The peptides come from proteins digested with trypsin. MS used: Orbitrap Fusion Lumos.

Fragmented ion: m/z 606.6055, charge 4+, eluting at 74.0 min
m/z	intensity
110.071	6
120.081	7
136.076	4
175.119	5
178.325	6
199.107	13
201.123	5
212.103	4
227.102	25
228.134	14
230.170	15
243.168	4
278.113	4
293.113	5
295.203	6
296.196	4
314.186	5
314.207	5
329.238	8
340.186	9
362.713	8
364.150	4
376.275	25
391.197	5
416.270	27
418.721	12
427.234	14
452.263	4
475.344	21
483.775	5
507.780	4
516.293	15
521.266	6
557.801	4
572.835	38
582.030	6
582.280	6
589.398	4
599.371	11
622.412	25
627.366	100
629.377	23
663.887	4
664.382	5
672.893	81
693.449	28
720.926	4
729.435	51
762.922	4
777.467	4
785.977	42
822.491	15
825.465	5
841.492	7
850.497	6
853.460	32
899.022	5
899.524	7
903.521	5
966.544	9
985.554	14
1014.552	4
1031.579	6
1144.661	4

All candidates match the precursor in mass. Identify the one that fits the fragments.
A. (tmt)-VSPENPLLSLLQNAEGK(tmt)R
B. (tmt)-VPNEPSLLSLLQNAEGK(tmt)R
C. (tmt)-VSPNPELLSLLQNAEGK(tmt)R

C.

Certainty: 99%
Peak labels:
175.12 → y1
199.11 → int(PE-28)
201.12 → int(LS)
212.10 → int(PN)
227.10 → int(PE)
230.17 → whole tag
295.20 → y3^2
296.20 → int(LLS-18)
314.21 → int(LLS)
329.24 → b1
340.19 → int(PEL)
416.27 → b2
452.26 → y6^2
507.78 → y7-17^2
516.29 → y7^2
572.84 → y8^2
589.40 → y3
599.37 → a4
627.37 → b4
629.38 → y9^2
663.89 → y10-18^2
664.38 → y10-17^2
672.89 → y10^2
720.93 → y11-17^2
729.44 → y11^2
777.47 → y12-17^2
785.98 → y12^2
825.47 → a6
841.49 → y13-18^2
850.50 → y13^2
853.46 → b6
899.02 → y14^2
899.52 → y14^2 13C
903.52 → y6
966.54 → b7
1014.55 → y7-17
1031.58 → y7
1144.66 → y8